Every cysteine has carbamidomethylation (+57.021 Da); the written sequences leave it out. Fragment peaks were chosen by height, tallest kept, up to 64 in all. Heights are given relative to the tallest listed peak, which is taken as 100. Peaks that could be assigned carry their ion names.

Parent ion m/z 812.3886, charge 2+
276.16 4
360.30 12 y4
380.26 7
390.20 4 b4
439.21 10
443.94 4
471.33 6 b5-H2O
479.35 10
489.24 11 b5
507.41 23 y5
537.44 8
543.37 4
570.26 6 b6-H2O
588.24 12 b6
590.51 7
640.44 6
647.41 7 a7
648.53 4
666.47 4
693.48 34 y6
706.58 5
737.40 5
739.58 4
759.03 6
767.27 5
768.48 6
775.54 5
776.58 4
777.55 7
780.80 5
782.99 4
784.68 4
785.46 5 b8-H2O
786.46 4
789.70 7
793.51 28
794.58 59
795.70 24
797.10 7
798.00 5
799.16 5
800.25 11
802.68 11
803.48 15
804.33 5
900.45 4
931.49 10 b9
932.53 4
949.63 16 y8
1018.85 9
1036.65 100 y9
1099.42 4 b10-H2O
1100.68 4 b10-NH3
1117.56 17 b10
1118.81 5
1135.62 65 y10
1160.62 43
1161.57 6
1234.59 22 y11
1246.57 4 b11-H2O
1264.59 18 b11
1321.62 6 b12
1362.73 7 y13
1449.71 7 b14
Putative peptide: CTGAVVSQQWFGGAR - confident
Mods: only the fixed ones | Mass error: +0.2 ppm | Matched intensity: 51% | Bonds covered: 10 of 14 | Protein match: Delta-1-pyrroline-5-carboxylate dehydrogenase, mitochondrial (PUT2, P07275) | Residues: 521-535 | Residues whose order the peaks leave open: C1-T2, G3-A4, G13-A14

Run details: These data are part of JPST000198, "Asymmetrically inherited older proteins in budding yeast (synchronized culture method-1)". Sample from Saccharomyces cerevisiae. The study looks for older proteins that are asymmetrically kept by budding yeast mother cells during division. Cells were synchronized in G1 with alpha-factor mating pheromone, then grown through one cycle while newly made proteins were labelled with a stable isotope amino acid. Mother and daughter cells were then separated and analysed in three datasets, each split into fractions. Recorded for this sample: material: mother cells; treatment: alpha-factor synchronization; time: one cell cycle after G1 release; fraction: fraction 22. Cleavage enzyme: trypsin. The mass spectrometer used for acquisition was LTQ Orbitrap. Fragment m/z values are accurate only to about 0.5.